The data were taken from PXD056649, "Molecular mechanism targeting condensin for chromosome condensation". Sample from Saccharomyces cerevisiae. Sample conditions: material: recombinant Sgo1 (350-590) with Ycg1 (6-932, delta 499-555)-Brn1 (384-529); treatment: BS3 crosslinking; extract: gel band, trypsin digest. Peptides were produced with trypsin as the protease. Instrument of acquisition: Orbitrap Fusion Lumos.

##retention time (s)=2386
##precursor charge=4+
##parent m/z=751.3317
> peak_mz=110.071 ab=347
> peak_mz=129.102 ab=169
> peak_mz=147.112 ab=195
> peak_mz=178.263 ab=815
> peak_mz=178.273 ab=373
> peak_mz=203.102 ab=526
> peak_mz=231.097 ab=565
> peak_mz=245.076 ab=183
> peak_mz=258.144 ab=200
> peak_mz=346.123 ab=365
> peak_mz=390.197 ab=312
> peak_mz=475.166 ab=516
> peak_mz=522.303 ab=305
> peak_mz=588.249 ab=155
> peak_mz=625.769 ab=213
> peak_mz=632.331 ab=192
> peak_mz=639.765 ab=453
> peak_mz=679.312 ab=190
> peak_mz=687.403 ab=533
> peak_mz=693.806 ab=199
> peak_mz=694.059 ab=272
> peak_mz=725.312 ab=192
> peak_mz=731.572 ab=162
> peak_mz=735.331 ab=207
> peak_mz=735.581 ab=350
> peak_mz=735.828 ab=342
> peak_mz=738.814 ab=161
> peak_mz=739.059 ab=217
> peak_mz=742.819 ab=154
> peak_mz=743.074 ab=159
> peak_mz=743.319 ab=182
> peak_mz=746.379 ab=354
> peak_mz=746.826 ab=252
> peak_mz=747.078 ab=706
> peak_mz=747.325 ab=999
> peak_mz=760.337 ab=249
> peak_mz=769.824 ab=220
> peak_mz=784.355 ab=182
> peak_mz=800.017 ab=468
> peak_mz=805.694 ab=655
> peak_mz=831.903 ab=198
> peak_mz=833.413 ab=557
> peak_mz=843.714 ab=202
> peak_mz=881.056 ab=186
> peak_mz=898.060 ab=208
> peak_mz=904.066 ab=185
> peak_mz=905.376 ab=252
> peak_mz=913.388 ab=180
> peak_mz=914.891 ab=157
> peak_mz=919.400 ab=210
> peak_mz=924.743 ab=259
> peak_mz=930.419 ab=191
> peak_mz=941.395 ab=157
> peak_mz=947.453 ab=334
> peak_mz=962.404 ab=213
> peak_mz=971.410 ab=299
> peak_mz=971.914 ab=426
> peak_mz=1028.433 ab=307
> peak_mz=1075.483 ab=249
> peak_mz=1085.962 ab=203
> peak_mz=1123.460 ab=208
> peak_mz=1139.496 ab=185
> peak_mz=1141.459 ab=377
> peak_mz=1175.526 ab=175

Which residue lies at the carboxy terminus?
The residue is lysine (K).

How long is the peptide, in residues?
Residues: 26.

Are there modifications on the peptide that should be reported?
Yes, as follows: oxidation on M13.

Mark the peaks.
147.112 y1, 390.197 y3, 632.331 y5, 746.379 y6, 833.413 y7, 947.453 y8, 1175.526 y10, 1139.496 y20 2+, 805.694 y21 3+, 924.743 y24 3+, 693.806 y24 4+, 231.097 b2, 346.123 b3, 475.166 b4, 588.249 b5, 725.312 b6, 1141.459 b10, 639.765 b11 2+, 769.824 b13 2+, 971.410 b17 2+, 1028.433 b18 2+, 129.102 y1-H2O, 258.144 y2-H2O, 930.419 y8-NH3, 1123.460 b10-H2O, 905.376 b16-H2O 2+, 962.404 b17-H2O 2+, 203.102 a2, 735.331 precursor-CH4SO 4+, 746.826 precursor-H2O 4+, 747.078 precursor-NH3 4+, 245.076 internal ED, 110.071 immonium H, 694.059 y24 4+ iso1, 735.581 precursor-CH4SO 4+ iso1, 735.828 precursor-CH4SO 4+ iso2, 747.325 precursor-NH3 4+ iso1, 971.914 b17 2+ iso1

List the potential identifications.
TEDEIHEDTAHLM(+15.99)TTSNNNSNNKNEK - almost certain, 99%